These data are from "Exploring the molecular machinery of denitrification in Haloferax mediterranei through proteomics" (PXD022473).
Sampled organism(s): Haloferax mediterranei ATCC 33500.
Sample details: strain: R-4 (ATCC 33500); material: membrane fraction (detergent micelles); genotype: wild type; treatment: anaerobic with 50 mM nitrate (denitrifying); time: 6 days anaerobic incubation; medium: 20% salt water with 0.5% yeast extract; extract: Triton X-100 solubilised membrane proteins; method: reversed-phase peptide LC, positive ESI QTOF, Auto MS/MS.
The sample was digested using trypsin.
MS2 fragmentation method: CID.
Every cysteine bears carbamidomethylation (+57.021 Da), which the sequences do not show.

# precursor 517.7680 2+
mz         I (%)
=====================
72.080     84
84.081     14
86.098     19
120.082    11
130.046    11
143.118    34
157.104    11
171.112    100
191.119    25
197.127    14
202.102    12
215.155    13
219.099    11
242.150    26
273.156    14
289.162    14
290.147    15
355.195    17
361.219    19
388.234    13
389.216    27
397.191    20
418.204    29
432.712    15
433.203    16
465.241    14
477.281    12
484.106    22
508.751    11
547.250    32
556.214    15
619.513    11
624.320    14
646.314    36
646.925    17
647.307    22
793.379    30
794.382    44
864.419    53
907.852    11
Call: VAAFVEENR - high
Modifications: none
Formula: C45H71N13O15
Precursor error: +2.1 ppm
Matched intensity: 57%
Bond coverage: 6 of 8
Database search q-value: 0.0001
Protein: Isoleucine--tRNA ligase (ileS, M0J5W5)
Residues whose order the peaks leave open: V1-A2, N8-R9
Assigned peaks:
171.112,b2
72.080,immonium V
864.419,y7
646.314,y5
143.118,a2
547.250,y4
793.379,y6
418.204,y3
389.216,b4
242.150,b3
397.191,y6^2+
290.147,AAF internal
432.712,y7^2+
289.162,y2
120.082,immonium F